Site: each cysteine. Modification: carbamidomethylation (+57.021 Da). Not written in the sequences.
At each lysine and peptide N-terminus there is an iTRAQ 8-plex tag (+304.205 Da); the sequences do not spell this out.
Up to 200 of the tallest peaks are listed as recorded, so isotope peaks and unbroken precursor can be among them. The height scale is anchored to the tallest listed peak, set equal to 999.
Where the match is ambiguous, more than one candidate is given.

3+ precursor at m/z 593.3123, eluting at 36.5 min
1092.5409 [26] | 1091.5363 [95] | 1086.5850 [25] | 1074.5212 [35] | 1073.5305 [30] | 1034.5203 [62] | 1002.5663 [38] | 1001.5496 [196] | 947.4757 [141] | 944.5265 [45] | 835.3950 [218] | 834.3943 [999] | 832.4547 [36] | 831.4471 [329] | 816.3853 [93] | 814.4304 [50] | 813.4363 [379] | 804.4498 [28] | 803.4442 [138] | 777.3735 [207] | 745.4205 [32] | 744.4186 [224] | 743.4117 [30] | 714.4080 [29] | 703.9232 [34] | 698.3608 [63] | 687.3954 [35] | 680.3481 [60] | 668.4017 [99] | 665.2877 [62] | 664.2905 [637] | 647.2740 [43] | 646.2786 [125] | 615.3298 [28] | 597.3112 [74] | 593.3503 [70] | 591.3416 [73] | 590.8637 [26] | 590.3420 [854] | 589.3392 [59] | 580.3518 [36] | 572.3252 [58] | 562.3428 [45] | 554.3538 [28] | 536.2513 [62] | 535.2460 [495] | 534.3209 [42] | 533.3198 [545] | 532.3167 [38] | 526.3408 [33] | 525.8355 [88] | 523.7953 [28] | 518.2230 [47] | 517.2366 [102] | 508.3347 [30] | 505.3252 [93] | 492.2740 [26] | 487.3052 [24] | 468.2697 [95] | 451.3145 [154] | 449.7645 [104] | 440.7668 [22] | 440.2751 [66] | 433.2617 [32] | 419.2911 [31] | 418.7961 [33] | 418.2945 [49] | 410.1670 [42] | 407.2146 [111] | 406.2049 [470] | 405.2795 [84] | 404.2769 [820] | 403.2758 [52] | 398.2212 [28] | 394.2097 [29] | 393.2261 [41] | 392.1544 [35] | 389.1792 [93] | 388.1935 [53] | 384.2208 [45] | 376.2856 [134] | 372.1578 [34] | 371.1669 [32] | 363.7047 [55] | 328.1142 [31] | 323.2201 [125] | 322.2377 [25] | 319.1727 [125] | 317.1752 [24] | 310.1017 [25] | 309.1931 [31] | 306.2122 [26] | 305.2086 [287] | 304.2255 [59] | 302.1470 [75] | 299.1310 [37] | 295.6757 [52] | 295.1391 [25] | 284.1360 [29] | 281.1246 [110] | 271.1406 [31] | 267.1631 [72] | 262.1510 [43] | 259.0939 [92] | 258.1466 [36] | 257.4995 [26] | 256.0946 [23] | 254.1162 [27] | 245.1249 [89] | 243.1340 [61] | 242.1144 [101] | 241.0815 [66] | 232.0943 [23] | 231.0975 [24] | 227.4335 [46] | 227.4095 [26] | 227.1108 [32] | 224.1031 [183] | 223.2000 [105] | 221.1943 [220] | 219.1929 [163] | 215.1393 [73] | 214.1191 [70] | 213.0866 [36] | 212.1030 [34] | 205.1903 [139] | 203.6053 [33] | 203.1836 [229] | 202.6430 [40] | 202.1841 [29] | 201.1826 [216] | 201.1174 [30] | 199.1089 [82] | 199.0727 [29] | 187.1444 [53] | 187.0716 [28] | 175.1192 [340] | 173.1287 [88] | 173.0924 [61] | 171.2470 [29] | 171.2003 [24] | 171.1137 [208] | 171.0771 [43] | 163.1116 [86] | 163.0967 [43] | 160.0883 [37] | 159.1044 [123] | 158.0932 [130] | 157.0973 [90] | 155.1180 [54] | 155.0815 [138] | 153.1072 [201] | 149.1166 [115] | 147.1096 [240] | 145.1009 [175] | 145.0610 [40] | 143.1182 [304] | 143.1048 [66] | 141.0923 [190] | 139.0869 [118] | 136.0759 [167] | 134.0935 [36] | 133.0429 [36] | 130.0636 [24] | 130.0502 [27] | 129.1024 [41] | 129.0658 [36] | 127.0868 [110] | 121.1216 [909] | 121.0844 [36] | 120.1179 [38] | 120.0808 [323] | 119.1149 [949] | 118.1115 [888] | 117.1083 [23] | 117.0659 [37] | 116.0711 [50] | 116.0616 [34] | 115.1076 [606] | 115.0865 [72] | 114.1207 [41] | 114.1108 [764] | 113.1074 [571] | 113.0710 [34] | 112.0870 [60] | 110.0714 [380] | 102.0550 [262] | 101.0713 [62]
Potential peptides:
#1 VEGPGSLGLEESGSR (0.99)
Modified residues: only the fixed ones; Molecular formula: C67[13C]7H124N21[15N]O28; Calculated monoisotopic mass: 1776.9161 Da; Mass error: -0.6 ppm; Bond coverage: 14 of 14; Protein match: Nuclear inhibitor of protein phosphatase 1 (PPP1R8, A0A452FX55); Location: 238-252; Taxon: Capra hircus; Residues the ladder does not order: none
Marked peaks: y1 = 175.12; y2 = 262.15; y3 = 319.17; y3^2 = 160.09; y4 = 406.20; y4^2 = 203.61; y5 = 535.25; y6 = 664.29; y7 = 777.37; y8 = 834.39; y9 = 947.48; y10 = 1034.52; y11 = 1091.54; b1 = 404.28; b2 = 533.32; b3 = 590.34; b4 = 687.40; b5 = 744.42; b6 = 831.45; b7 = 944.53; b8 = 1001.55; y1-NH3 = 158.09; y2-NH3 = 245.12; y3-NH3 = 302.15; y4-H2O = 388.19; y4-NH3 = 389.18; y5-H2O = 517.24; y5-NH3 = 518.22; y6-H2O = 646.28; y8-H2O = 816.39; y11-H2O = 1073.53; y11-NH3 = 1074.52; b3-H2O = 572.33; b6-H2O = 813.44; a1 = 376.29; a2 = 505.33; a3 = 562.34; internal GS-CO = 117.07; internal GP-CO = 127.09; internal LG-CO = 143.12; internal GS = 145.06; internal GP = 155.08; internal LG = 171.11; internal EG = 187.07; internal GPG = 212.10; internal LE-CO = 215.14; internal PGS-H2O = 224.10; internal EE-CO = 231.10; internal SGS = 232.09; internal EE-H2O = 241.08; internal PGS = 242.11; internal LE = 243.13; internal GSL = 258.15; internal EE = 259.09; imm(E) = 102.06; imm(R-NH3) = 112.09; reporter = 113.11; reporter = 114.11; reporter = 114.12; reporter = 115.11; reporter = 117.11; reporter = 118.11; reporter = 119.11; reporter = 120.12; reporter = 121.12; b1 iso1 = 405.28; b2 iso1 = 534.32; y5 iso1 = 536.25; b3 iso1 = 591.34; y6 iso1 = 665.29; b5 iso1 = 745.42; b6 iso1 = 832.45; y8 iso1 = 835.40; y11 iso1 = 1092.54

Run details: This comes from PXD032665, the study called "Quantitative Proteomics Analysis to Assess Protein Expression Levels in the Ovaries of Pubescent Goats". The sample comes from Capra hircus. Conditions of this sample: strain: Anhui white goat; material: ovary; itraq mix: prepubertal and pubertal ovaries. The protein sample was treated with trypsin for digestion. Analysis was carried out on Q Exactive HF.